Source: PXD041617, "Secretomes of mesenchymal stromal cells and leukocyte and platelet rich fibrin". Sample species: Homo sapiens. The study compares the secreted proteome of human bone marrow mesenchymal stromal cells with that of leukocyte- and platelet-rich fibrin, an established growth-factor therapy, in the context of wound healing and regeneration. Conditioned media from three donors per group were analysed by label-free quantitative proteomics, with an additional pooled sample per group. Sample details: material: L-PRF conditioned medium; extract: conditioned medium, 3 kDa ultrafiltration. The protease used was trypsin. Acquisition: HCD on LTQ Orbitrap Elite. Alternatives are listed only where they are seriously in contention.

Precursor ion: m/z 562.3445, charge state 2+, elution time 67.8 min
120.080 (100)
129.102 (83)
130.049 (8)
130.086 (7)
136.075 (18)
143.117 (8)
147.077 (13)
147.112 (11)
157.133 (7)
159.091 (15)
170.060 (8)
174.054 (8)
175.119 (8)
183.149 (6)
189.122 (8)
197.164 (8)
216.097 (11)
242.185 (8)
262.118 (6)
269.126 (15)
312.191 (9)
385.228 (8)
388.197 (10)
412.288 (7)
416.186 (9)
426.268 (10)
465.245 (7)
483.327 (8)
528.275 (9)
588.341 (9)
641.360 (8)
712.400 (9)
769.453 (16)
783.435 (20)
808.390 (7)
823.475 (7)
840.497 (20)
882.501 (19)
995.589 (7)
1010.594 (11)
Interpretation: none found